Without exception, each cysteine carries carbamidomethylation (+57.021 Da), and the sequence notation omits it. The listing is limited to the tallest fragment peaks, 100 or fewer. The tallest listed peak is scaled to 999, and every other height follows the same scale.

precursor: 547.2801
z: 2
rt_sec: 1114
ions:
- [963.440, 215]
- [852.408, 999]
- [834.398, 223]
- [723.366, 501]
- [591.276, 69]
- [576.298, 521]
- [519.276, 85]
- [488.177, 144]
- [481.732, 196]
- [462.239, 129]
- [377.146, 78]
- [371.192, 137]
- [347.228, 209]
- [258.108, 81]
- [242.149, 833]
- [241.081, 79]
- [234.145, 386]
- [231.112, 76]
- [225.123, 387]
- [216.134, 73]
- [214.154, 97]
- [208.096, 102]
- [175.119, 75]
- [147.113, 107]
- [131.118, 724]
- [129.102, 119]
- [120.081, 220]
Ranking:
1. LQEFGGDISK, 0.99
PTMs: none | Elemental formula: C48H76N12O17 | Theoretical neutral mass: 1092.5451 Da | Explained intensity: 80% | Cleavages seen: 7 of 9 | Residues the ladder does not order: L1-Q2, G6-D7
Annotation: 120.081 is imm(F) | 129.102 is y1-H2O | 147.113 is y1 | 214.154 is a2 | 216.134 is y2-H2O | 225.123 is b2-NH3 | 234.145 is y2 | 242.149 is b2 | 258.108 is internal QE | 347.228 is y3 | 371.192 is b3 | 377.146 is internal FGGD | 481.732 is y9-H2O++ | 519.276 is y5 | 576.298 is y6 | 723.366 is y7 | 834.398 is y8-H2O | 852.408 is y8 | 963.440 is y9-NH3

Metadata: Sample conditions: material: biological traces on historical clothing; extract: SDS-PAGE single band, trypsin digest. Digestion enzyme: trypsin. Instrument used: Orbitrap Astral.